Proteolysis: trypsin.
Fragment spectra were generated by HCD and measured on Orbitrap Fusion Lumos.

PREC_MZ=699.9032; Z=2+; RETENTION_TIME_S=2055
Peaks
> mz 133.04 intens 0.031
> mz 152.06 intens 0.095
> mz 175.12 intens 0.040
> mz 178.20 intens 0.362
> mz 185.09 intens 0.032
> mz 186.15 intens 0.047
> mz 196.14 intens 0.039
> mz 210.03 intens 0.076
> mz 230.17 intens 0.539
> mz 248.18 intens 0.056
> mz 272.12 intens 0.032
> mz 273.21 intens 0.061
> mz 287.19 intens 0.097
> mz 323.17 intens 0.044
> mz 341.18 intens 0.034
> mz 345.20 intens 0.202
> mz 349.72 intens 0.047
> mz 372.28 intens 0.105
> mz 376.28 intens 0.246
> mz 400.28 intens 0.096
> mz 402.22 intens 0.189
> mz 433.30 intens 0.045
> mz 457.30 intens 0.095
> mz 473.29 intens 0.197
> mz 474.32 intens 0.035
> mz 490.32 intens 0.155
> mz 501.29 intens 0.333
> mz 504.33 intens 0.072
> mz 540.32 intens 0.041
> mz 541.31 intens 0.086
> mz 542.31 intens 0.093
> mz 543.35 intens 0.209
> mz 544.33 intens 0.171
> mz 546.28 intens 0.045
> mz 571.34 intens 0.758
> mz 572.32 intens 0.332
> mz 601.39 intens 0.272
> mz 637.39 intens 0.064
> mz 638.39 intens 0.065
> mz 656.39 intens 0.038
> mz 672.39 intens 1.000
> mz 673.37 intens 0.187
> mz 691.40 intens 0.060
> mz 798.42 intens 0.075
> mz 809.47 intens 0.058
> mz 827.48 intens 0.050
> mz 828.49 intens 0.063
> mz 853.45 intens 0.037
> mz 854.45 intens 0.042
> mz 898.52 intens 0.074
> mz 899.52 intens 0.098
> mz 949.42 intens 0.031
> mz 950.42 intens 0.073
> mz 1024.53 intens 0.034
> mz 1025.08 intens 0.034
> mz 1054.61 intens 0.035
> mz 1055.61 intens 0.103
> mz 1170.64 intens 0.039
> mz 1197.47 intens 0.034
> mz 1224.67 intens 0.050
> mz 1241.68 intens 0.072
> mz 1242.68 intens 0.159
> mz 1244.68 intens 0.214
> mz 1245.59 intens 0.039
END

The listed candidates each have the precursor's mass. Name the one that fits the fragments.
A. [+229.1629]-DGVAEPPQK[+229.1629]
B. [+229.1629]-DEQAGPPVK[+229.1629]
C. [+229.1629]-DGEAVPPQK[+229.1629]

A fits best. b and y ions matched to peaks: 12 for A, 3 for B and 8 for C.

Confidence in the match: confident
Annotation: tag ion = 230.17, int(PPQ) = 323.17, b1 = 345.20, y4²⁺ = 349.72, y1 = 376.28, b2 = 402.22, a3 = 473.29, b3 = 501.29, y2 = 504.33, a4 = 544.33, b4 = 572.32, y3 = 601.39, b6 = 798.42, y5-H2O = 809.47, y5 = 827.48, y6 = 898.52, y8 = 1054.61